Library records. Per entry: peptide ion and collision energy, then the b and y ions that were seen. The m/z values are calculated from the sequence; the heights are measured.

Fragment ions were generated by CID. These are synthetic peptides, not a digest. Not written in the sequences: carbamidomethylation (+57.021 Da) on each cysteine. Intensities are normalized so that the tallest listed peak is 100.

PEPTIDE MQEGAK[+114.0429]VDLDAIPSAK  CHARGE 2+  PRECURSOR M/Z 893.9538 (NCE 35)
260.106 1 b2
305.182 3 y3
389.149 5 b3
402.235 91 y4
446.170 2 b4
515.319 7 y5
517.208 4 b5
586.356 16 y6
601.280 1 b10(2+)
635.854 3 y11(2+)
636.798 1 b11(2+)
699.883 3 y13(2+)
701.383 13 y7
741.867 3 b13(2+)
759.345 16 b6
764.404 16 y14(2+)
814.467 18 y8
820.901 4 b15(2+)
828.434 3 y15(2+)
858.414 26 b7
929.494 48 y9
973.441 9 b8
1028.562 46 y10
1086.525 8 b9
1201.552 12 b10
1270.700 23 y11
1272.589 9 b11
1341.737 5 y12
1385.673 100 b12
1398.759 20 y13
1482.726 1 b13
1527.801 8 y14
1569.758 1 b14
1640.795 2 b15

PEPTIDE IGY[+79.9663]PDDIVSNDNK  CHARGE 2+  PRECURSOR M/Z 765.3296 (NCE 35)
261.156 11 y2
338.667 1 y6(2+)
376.183 8 y3
395.209 1 y7(2+)
414.142 56 b3
452.722 2 y8(2+)
490.226 16 y4
510.236 3 y9(2+)
511.195 5 b4
558.762 14 y10(2+)
577.258 60 y5
626.222 17 b5
676.326 46 y6
680.277 39 y11(2+)
708.788 28 y12(2+)
741.249 29 b6
789.410 23 y7
854.333 17 b7
904.437 17 y8
953.402 41 b8
1019.464 5 y9
1040.434 4 b9
1116.517 100 y10
1154.477 5 b10
1269.504 25 b11
1383.546 6 b12
1416.568 3 y12

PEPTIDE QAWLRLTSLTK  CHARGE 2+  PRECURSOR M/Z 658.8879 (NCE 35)
200.103 2 b2
248.160 31 y2
361.245 15 y3
386.182 17 b3
409.758 4 y7(2+)
448.277 40 y4
466.300 4 y8(2+)
478.769 6 b8(2+)
499.266 4 b4
535.311 4 b9(2+)
549.324 17 y5
559.340 31 y9(2+)
585.835 44 b10(2+)
594.859 25 y10(2+)
662.408 6 y6
768.452 17 b6
818.509 23 y7
869.499 38 b7
931.594 29 y8
956.531 25 b8
1069.615 100 b9
1117.673 33 y9
1170.663 83 b10
1188.710 21 y10

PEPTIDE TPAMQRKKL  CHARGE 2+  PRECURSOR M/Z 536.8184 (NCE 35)
199.108 5 b2
260.197 8 y2
270.145 5 b3
388.292 2 y3
401.185 3 b4
402.250 3 y6(2+)
407.224 2 b7(2+)
437.768 20 y7(2+)
471.271 100 b8(2+)
486.295 30 y8(2+)
529.244 5 b5
544.393 5 y4
672.452 11 y5
685.345 3 b6
803.492 11 y6
813.440 22 b7
874.529 8 y7

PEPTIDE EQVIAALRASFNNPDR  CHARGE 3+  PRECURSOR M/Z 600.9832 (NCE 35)
258.108 2 b2
357.177 2 b3
381.680 1 y6(2+)
387.199 5 y3
425.196 3 y7(2+)
470.261 1 b4
501.242 3 y4
520.298 1 b10(2+)
538.765 10 y9(2+)
541.298 2 b5
595.307 4 y10(2+)
612.335 3 b6
615.284 8 y5
630.826 28 y11(2+)
650.854 1 b12(2+)
666.344 100 y12(2+)
707.875 3 b13(2+)
722.886 46 y13(2+)
725.419 2 b7
762.353 6 y6
772.421 27 y14(2+)
849.385 1 y7
920.422 3 y8

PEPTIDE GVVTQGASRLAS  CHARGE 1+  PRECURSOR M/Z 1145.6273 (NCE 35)
446.272 3 y4
485.272 1 b5
533.304 3 y5
542.293 1 b6
604.341 3 y6
613.330 4 b7
661.363 11 y7
700.362 2 b8
789.421 7 y8
856.464 57 b9
890.469 8 y9
969.548 20 b10
989.537 4 y10
1040.585 100 b11
1088.606 1 y11